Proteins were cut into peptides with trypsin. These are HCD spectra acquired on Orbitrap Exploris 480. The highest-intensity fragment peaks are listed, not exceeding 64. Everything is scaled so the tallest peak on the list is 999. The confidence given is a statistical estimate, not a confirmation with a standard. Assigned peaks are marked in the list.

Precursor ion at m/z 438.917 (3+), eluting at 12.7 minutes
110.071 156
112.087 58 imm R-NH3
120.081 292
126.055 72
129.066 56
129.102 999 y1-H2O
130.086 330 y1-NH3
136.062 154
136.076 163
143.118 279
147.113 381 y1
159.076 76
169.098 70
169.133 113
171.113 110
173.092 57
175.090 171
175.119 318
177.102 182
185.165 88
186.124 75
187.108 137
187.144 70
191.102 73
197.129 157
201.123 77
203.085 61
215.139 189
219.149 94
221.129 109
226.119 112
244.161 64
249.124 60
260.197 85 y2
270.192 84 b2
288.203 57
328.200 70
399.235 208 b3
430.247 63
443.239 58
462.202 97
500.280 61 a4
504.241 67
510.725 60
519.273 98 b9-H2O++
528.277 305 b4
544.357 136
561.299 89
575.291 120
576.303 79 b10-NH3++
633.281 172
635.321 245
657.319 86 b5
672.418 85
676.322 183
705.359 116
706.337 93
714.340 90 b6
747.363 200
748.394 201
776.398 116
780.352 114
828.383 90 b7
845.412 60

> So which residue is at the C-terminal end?
K, lysine.

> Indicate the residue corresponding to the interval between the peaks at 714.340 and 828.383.
With a residue mass of 114.043, asparagine (N) matches the gap of 114.043.

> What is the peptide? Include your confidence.
1. RLEEEGNKVLK - 99%

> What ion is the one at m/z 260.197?
What appears at m/z 260.197 is y2, namely the last 2 residues (LK), charge 1+.

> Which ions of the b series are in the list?
b2, b3, b4, b5, b6 and b7.

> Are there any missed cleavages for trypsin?
2 skipped, after R1 and K8.